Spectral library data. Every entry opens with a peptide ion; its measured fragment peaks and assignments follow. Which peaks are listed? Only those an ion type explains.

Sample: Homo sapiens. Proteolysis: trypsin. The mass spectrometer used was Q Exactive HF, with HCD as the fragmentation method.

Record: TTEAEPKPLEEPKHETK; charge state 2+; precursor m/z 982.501
185.092 ... 10% [b2-H2O], 203.103 ... 12% [b2], 226.155 ... 79% [int PK], 267.109 ... 10% [int HE], 314.135 ... 15% [b3-H2O]
332.145 ... 14% [b3], 359.194 ... 10% [y3-H2O], 377.205 ... 11% [y3], 385.173 ... 16% [b4-H2O], 403.181 ... 22% [b4]
532.226 ... 18% [b5], 604.319 ... 21% [y10++], 694.379 ... 20% [int PKPLEE], 716.896 ... 69% [y12++], 739.411 ... 54% [y6]
785.400 ... 20% [b14-H2O++], 816.935 ... 17% [y14++], 817.436 ... 20% [y14++ iso1], 858.927 ... 33% [b15++], 859.428 ... 40% [b15++ iso1]
868.456 ... 14% [y7], 909.451 ... 20% [b16++], 973.506 ... 42% [precursor-H2O++], 973.999 ... 63% [precursor-NH3++], 1189.613 ... 10% [y10-H2O]
1207.633 ... 100% [y10], 1225.594 ... 34% [b11], 1432.781 ... 94% [y12], 1450.751 ... 26% [b13]
Probability correct: 0.99

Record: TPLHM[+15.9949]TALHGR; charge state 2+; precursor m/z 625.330
110.072 ... 34% [imm(H)], 171.113 ... 16% [a2], 175.119 ... 30% [y1], 199.108 ... 15% [b2], 232.141 ... 13% [y2]
251.151 ... 13% [int LH], 294.182 ... 14% [b3-H2O], 312.192 ... 10% [b3], 369.202 ... 14% [y3], 421.256 ... 14% [a4]
437.737 ... 46% [y8-CH4SO++], 449.253 ... 14% [b4], 469.737 ... 52% [y8++], 482.283 ... 9% [y4], 494.281 ... 13% [y9-CH4SO++]
526.280 ... 15% [y9++], 542.807 ... 15% [y10-CH4SO++], 553.323 ... 10% [y5], 574.803 ... 31% [y10++], 593.328 ... 100% [precursor-CH4SO++]
616.324 ... 20% [precursor-H2O++], 616.813 ... 18% [precursor-NH3++], 654.369 ... 37% [y6], 737.406 ... 49% [y7-CH4SO], 801.405 ... 29% [y7]
874.466 ... 29% [y8-CH4SO], 938.462 ... 24% [y8], 987.555 ... 13% [y9-CH4SO], 1051.547 ... 12% [y9]
Probability correct: 0.99

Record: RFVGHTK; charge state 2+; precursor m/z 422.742
74.061 ... 19% [imm(T)], 84.081 ... 79% [imm(K-NH3)], 101.108 ... 13% [imm(K)], 110.072 ... 32% [imm(H)], 129.102 ... 100% [y1-H2O]
130.086 ... 34% [y1-NH3], 147.113 ... 97% [y1], 230.150 ... 14% [y2-H2O], 248.161 ... 40% [y2], 299.167 ... 41% [b5++]
340.686 ... 12% [b6-H2O++], 349.691 ... 37% [b6++], 413.739 ... 82% [precursor-H2O++], 460.268 ... 24% [b4], 569.331 ... 23% [a5]
597.326 ... 40% [b5], 698.376 ... 8% [b6]
Probability correct: 0.85

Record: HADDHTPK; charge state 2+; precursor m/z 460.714
70.066 ... 28% [imm(P)], 74.061 ... 10% [imm(T)], 84.081 ... 61% [imm(K-NH3)], 88.040 ... 9% [imm(D)], 101.107 ... 9% [imm(K)]
110.072 ... 100% [imm(H)], 129.102 ... 83% [y1-H2O], 130.087 ... 16% [y1-NH3], 147.113 ... 49% [y1], 181.109 ... 11% [a2]
209.104 ... 31% [b2], 226.155 ... 22% [y2-H2O], 244.166 ... 87% [y2], 345.214 ... 9% [y3], 439.153 ... 29% [b4]
451.707 ... 51% [precursor-H2O++], 464.260 ... 11% [y4-H2O], 482.271 ... 9% [y4], 576.209 ... 10% [b5], 659.257 ... 13% [b6-H2O]
677.259 ... 20% [b6], 712.324 ... 14% [y6]
Probability correct: 0.99